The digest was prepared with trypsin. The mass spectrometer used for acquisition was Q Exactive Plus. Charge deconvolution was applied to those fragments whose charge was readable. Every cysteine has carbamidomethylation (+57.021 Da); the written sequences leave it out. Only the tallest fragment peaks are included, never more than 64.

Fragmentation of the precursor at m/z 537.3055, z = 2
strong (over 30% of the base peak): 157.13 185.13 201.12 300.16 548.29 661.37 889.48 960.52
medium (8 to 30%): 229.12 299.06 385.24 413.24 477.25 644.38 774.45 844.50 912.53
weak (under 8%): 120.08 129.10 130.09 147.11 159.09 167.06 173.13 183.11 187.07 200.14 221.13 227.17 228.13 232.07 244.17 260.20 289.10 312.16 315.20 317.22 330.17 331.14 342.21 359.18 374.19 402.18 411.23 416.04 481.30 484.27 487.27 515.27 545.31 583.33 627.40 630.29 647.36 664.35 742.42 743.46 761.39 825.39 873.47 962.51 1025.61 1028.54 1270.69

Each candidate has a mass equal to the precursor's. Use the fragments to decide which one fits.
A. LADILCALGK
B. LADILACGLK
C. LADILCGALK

LADILACGLK, choice B. The number of matched b and y ions is 10 for A, 12 for B and 10 for C.

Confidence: 99%
Labelled peaks: 889.48 -> y(8)+, 661.37 -> y(6)+, 300.16 -> b(3)+, 157.13 -> a(2)+, 548.29 -> y(5)+, 960.52 -> y(9)+, 201.12 -> internal-DI-CO, 185.13 -> b(2)+, 774.45 -> y(7)+, 477.25 -> y(4)+, 385.24 -> a(4)+, 413.24 -> b(4)+, 229.12 -> internal-DI, 317.22 -> y(3)+, 147.11 -> y(1)+, 129.10 -> y(1)-H2O+, 130.09 -> y(1)-NH3+, 289.10 -> internal-ACG, 402.18 -> internal-LACG, 227.17 -> internal-IL, 187.07 -> internal-AD, 260.20 -> y(2)+, 331.14 -> internal-CGL, 232.07 -> internal-AC